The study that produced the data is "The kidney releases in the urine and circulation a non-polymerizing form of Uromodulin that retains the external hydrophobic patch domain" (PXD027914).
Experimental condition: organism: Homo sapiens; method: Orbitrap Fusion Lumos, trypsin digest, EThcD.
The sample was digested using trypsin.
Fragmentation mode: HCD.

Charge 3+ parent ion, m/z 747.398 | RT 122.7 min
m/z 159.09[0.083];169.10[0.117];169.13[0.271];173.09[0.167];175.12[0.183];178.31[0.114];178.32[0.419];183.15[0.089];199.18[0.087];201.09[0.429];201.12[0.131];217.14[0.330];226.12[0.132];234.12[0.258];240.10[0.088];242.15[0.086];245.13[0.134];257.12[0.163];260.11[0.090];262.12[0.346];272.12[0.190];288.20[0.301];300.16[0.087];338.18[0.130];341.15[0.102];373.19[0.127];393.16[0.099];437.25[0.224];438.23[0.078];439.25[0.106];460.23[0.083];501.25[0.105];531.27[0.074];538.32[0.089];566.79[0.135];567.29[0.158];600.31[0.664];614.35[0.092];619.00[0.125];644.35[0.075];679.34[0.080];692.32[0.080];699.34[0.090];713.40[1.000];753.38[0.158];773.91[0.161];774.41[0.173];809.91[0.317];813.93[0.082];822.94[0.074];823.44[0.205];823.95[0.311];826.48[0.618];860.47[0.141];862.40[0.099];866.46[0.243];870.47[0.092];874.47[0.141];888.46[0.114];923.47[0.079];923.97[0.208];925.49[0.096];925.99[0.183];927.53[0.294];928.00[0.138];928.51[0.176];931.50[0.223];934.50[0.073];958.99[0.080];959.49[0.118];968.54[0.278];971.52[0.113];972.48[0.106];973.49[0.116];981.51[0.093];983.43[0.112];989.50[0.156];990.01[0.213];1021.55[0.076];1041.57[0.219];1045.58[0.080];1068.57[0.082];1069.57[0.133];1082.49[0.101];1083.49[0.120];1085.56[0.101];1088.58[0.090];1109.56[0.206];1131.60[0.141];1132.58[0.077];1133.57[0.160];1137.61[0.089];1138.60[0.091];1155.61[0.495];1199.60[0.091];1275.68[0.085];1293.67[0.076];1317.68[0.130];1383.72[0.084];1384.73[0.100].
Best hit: LMQQIDKDLNNTLLYVYR (secure)
Modifications: none; Molecular formula: C100H162N26O30S; Calculated monoisotopic mass: 2239.1671 Da; Share of listed intensity explained: 37%; Cleavages seen: 15 of 17; Precursor neutral mass: 2239.172 Da; Order not shown by the fragments: L1-M2, D6-K7
Peak assignments:
  175.12 y1
  217.14 a2
  245.13 b2
  338.18 y2
  373.19 b3
  437.25 y3
  501.25 b4
  600.31 y4
  699.34 b12-NH3 2+
  713.40 y5
  813.93 y13 2+
  826.48 y6
  870.47 y14 2+
  925.49 y15-H2O 2+
  925.99 y15-NH3 2+
  927.53 y7
  934.50 y15 2+
  972.48 b8
  973.49 b8 iso1
  990.01 y16-NH3 2+
  1041.57 y8
  1085.56 b9
  1137.61 y9-H2O
  1138.60 y9-H2O iso1
  1155.61 y9
  1199.60 b10
  1383.72 y11
  1384.73 y11 iso1